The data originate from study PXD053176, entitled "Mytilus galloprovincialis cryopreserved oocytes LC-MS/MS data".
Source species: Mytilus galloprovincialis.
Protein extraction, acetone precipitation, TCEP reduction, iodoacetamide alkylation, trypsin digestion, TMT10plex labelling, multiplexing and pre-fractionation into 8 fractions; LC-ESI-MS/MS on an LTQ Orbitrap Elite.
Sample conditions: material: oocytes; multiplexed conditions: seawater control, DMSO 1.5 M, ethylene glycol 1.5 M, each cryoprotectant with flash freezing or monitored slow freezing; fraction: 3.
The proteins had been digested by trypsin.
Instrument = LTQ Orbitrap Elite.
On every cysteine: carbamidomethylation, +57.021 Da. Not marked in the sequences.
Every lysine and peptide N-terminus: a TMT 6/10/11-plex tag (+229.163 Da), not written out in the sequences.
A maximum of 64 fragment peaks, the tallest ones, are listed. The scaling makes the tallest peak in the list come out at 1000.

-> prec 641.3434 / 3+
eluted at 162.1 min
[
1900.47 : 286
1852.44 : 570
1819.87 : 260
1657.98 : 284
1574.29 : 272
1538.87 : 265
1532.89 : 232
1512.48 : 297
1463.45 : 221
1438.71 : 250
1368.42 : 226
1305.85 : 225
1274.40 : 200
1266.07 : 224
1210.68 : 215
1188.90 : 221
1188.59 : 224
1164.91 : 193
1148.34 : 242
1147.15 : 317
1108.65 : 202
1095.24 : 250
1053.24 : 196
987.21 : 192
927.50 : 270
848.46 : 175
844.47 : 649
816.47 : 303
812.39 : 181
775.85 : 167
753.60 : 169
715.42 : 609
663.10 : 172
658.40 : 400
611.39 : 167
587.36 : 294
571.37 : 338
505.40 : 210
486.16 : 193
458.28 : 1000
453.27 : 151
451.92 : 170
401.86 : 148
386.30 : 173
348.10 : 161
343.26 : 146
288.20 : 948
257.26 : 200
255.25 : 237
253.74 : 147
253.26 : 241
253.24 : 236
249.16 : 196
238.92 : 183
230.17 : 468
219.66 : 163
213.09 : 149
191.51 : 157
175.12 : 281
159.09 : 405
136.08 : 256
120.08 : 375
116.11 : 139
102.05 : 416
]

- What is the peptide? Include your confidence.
  LDLSGETENFALDIR
How sure: firm

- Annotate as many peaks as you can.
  {"458.28": "b2+", "288.20": "y2+", "844.47": "b6+", "715.42": "b5+", "230.17": "whole tag", "102.05": "immonium E", "658.40": "b4+", "120.08": "immonium F", "571.37": "b3+", "816.47": "a6+", "587.36": "y5+", "175.12": "y1+", "927.50": "b7-H2O+", "1188.59": "b9+", "848.46": "y7+", "343.26": "b1+"}